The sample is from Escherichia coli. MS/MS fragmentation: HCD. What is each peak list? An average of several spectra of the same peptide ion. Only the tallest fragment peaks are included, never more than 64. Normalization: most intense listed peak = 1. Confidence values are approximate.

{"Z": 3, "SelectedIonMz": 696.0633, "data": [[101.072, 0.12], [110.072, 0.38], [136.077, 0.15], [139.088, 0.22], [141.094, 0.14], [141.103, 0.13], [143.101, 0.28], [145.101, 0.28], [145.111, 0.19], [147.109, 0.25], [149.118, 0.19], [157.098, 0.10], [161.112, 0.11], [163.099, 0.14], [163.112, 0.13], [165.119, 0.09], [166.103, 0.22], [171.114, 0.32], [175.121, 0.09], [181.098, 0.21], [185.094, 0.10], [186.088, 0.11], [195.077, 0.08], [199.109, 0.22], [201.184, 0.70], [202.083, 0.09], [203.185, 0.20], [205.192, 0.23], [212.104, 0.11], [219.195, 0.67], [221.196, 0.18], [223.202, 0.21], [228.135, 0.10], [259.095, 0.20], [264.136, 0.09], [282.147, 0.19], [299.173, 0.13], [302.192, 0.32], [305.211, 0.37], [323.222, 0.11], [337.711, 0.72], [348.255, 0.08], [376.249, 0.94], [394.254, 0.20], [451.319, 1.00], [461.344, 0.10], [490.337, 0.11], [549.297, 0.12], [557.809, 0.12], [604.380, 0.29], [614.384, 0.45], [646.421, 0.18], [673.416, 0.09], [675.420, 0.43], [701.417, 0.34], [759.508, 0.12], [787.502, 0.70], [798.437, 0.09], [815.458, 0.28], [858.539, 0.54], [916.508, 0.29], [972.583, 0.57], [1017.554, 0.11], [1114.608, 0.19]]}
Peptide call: [iTRAQ8plex]-AINALANPTTNSYK[iTRAQ8plex]
Estimated confidence: 99%
Chemical formula: C78[13C]14H152N24[15N]2O28; Theoretical neutral mass: 2085.1680 Da; Cleavages seen: 10 of 13; Protein match: Glutamine synthetase (glnA, P0A9C5); Location: 308-321
Fragment matches: 136.077 [immonium Y], 299.173 [int INA], 305.211 [intact tag], 348.255 [a1+], 376.249 [b1+], 451.319 [y1+], 461.344 [a2+], 549.297 [y7-NH3++], 557.809 [y7++], 614.384 [y2+], 701.417 [y3+], 759.508 [a5+], 787.502 [b5+], 798.437 [y4-NH3+], 815.458 [y4+], 858.539 [b6+], 916.508 [y5+], 972.583 [b7+], 1017.554 [y6+], 1114.608 [y7+]